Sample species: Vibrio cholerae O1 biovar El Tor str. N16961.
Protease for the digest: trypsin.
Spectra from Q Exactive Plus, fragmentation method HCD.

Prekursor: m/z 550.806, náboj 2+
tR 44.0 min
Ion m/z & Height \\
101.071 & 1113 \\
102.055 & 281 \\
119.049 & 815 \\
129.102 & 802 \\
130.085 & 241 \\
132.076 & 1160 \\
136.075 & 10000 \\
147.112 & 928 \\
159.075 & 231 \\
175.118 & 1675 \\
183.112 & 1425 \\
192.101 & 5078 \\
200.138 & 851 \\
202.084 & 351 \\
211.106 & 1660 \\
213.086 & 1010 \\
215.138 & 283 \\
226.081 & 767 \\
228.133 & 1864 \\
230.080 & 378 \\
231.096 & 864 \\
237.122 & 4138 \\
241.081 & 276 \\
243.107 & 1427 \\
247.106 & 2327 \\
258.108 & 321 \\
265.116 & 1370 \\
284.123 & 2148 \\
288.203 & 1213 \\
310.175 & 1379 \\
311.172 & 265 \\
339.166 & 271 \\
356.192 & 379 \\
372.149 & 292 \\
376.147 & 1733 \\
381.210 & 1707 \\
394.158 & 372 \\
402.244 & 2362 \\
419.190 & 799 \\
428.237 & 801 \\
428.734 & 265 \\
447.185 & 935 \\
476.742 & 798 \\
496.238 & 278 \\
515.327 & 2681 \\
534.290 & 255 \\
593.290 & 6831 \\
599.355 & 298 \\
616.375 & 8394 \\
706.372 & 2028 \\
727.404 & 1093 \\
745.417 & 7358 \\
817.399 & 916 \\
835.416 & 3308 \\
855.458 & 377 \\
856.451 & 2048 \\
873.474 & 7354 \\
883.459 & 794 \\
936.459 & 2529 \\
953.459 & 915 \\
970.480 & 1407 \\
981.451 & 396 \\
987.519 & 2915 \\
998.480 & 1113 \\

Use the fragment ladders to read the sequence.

Precursor m/z 550.806, charge 2+, neutral mass 1099.597 Da.

y ions, from the C-terminus, starting at water plus a proton (19.018):
y1 175.118: +156.100 = R
y2 288.203: +113.085 = L/I
y3 402.244: +114.041 = N
y4 515.327: +113.083 = L/I
y5 616.375: +101.048 = T
y6 745.417: +129.042 = E
y7 873.474: +128.057 = Q
y8 987.519: +114.045 = N
How far from the last y ion to MH+? 113.09 = L/I

Start at 1.007 (a proton) and follow the b series from the N-terminus:
b2 228.133: +227.126 = tentatively A + R, or L/I + N, or Q + V, order unknown
b3 356.192: +128.059 = Q

So the match is INQETLNLR, and its mass works out to 1099.599 Da. Caveat: nothing in these steps tells L from I.

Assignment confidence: very high
Fragment annotation: 175.118 is y1 +R; 288.203 is y2 +L; 402.244 is y3 +N; 515.327 is y4 +L; 616.375 is y5 +T; 745.417 is y6 +E; 873.474 is y7 +Q; 987.519 is y8 +N; 228.133 is b2 +IN; 356.192 is b3 +Q; 727.404 is y6-H2O; 855.458 is y7-H2O; 856.451 is y7-NH3; 428.237 is y7-H2O²⁺; 211.106 is b2-NH3; 339.166 is b3-NH3; 200.138 is a2; 213.086 is internal ET-H2O; 215.138 is internal TL; 231.096 is internal ET; 243.107 is internal NQ; 258.108 is internal QE; 372.149 is internal NQE; 101.071 is immonium Q; 102.055 is immonium E